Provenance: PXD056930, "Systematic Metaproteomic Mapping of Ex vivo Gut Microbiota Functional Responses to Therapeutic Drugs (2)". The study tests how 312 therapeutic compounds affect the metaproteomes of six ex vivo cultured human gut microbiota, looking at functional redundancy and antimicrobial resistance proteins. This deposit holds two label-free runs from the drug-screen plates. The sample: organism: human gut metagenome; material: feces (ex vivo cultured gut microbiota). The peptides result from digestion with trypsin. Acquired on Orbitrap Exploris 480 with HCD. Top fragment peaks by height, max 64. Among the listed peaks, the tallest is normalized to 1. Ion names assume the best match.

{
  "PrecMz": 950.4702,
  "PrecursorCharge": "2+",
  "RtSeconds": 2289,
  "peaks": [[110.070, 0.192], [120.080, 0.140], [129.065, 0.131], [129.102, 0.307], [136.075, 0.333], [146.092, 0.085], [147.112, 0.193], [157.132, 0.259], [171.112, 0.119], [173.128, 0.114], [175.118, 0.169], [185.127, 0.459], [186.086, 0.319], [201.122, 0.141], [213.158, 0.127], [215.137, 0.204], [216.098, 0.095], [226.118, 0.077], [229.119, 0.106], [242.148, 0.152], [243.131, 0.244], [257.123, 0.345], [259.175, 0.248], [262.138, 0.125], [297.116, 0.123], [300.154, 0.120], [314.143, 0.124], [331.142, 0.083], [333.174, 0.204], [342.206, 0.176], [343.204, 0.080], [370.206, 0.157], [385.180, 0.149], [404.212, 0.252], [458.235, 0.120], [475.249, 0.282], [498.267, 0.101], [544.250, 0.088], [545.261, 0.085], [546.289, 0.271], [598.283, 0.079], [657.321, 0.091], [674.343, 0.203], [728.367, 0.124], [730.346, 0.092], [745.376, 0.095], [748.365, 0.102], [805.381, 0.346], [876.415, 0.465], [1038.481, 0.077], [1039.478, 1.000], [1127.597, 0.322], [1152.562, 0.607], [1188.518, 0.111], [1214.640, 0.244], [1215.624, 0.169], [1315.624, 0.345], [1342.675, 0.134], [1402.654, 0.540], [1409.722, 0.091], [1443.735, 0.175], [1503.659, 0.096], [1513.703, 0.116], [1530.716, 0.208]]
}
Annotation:
147.112 y1 +K
262.138 y2 +D
333.174 y3 +A
404.212 y4 +A
475.249 y5 +A
546.289 y6 +A
674.343 y7 +Q
805.381 y8 +M
876.415 y9 +A
1039.478 y10 +Y
1152.562 y11 +I
1315.624 y12 +Y
1402.654 y13 +S
1530.716 y14 +Q
185.127 b2 +IA
242.148 b3 +G
370.206 b4 +Q
498.267 b5 +Q
748.365 b7 +SY
129.102 y1-18
657.321 y7-17
1513.703 y14-17
730.346 b7-18
157.132 a2
129.065 AG internal
186.086 GQ internal
216.098 QS internal
257.123 QQ internal
314.143 GQQ internal
331.142 AMQ internal
385.180 AGQQ internal
136.075 Y immonium
Possible peptides:
1) IAGQQSYIYAMQAAAADK, 0.99
Modified residues: none; Molecular formula: C83H130N22O27S; Precursor mass error: +3.3 ppm; Share of listed intensity explained: 65%; Backbone bonds with an ion: 16 of 17; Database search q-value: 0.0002; Measured neutral mass: 1898.926 Da; Residues whose order the peaks leave open: I1-A2